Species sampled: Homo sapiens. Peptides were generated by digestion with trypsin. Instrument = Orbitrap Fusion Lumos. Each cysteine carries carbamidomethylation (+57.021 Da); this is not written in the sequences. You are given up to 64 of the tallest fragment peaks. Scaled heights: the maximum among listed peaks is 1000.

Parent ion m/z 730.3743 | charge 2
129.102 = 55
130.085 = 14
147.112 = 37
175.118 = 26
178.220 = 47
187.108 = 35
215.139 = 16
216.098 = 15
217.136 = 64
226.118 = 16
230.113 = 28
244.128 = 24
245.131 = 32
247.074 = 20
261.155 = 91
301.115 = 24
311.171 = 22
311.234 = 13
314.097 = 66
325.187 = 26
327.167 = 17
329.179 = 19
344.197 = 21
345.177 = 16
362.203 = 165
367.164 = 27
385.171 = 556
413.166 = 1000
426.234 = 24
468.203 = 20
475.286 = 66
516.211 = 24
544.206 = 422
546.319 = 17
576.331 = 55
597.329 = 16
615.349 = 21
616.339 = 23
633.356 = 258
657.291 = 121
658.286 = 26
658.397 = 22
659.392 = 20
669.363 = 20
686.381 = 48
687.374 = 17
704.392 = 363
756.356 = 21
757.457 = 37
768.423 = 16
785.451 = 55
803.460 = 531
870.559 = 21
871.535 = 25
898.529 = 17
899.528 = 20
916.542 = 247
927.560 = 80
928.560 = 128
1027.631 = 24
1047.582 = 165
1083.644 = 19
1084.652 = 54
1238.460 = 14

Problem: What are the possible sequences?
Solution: [Gln->pyro-Glu]-QSDVMIVAGTLTNK
Probability correct: 0.99

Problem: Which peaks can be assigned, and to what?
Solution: y1-H2O at 129.102, y1-NH3 at 130.085, y1 at 147.112, int(TL) at 215.139, int(TN) at 216.098, int(MI-CO) at 217.136, int(AGT) at 230.113, y2-NH3 at 244.128, int(MI) at 245.131, y2 at 261.155, int(LTN-H2O) at 311.171, b3 at 314.097, int(LTN) at 329.179, int(VMI) at 344.197, y3-NH3 at 345.177, y3 at 362.203, a4 at 385.171, b4 at 413.166, y4 at 475.286, a5 at 516.211, b5 at 544.206, y5 at 576.331, y6-H2O at 615.349, y6 at 633.356, b6 at 657.291, y7-H2O at 686.381, y7 at 704.392, b7 at 756.356, y8-H2O at 785.451, y8 at 803.460, y9-H2O at 898.529, y9 at 916.542, y10 at 1047.582

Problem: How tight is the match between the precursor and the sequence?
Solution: Error -3.3 ppm vs. calculated m/z 730.3767.

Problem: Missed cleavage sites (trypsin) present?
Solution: No, none.

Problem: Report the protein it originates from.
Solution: NADH dehydrogenase [ubiquinone] iron-sulfur protein 7, mitochondrial (NDUFS7, O75251), residues 116 to 129.

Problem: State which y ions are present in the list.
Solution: y1, y2, y3, y4, y5, y6, y7, y8, y9 and y10.